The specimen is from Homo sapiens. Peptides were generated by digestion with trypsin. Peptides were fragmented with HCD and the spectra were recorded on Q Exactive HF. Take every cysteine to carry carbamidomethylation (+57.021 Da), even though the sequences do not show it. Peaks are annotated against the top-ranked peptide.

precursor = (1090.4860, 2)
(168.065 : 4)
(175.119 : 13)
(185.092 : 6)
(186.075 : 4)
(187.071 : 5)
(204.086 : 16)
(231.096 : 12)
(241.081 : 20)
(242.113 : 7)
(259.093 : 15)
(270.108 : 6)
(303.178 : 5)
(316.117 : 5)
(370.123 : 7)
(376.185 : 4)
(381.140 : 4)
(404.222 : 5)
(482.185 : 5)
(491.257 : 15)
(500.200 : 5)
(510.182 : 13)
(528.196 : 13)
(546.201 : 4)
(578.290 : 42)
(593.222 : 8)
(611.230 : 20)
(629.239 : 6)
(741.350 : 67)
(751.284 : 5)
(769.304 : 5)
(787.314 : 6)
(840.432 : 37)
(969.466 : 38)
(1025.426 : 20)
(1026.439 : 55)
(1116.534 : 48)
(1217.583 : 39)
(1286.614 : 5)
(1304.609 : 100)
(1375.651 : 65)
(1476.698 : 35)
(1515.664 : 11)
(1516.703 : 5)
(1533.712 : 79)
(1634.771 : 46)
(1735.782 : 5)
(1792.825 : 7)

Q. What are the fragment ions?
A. y11 (1304.609), y14 (1533.712), y6 (741.350), y12 (1375.651), y9 (1116.534), y15 (1634.771), y5 (578.290), y10 (1217.583), y8 (969.466), y7 (840.432), y13 (1476.698), b2-H2O (241.081), y4 (491.257), b2 (259.093), y1 (175.119), b5-H2O (528.196), a2 (231.096), y17 (1792.825), b3-H2O (370.123), b8-H2O (787.314), b6-H2O (629.239), y3 (404.222), y14-NH3 (1516.703), y2 (303.178), y11-H2O (1286.614), int. EG (187.071), int. FEV (376.185), b5 (546.201)

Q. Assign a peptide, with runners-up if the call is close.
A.
  EEEGTTGTASTFEVYSSTQR | 99%

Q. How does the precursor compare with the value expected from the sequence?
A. The calculated m/z is 1090.4849, so the error is +1.0 ppm.